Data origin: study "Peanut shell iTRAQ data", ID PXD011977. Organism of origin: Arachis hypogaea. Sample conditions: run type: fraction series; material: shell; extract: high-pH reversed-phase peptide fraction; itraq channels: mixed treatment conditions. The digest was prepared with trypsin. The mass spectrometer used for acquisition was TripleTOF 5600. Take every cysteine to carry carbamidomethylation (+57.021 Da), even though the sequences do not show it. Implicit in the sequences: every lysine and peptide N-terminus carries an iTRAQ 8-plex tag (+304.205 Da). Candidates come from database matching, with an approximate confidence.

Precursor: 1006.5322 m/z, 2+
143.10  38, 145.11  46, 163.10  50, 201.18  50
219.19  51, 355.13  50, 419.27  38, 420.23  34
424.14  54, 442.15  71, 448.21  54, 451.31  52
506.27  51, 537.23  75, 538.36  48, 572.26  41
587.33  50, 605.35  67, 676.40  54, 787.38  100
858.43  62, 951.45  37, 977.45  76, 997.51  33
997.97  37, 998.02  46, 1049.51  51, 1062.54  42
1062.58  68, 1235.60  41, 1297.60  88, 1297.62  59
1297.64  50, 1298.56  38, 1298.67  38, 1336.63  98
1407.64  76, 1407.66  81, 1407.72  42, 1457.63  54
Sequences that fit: {"NSVATGEVYPLESEGR": "good"}
Mods: only the fixed ones
Chemical formula: C79[13C]7H138N23[15N]O31
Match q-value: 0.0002
Neutral mass: 2011.050 Da
Stretches of unproven order: N1-V3, G6-E7, Y9-E12, S13-R16
Marked peaks:
1336.63 → y12
1407.66 → y13
1062.58 → b8
605.35 → b3
448.21 → y4
676.40 → b4
1049.51 → y9
998.02 → precursor-H2O++ isotope
1235.60 → y11
997.51 → precursor-H2O++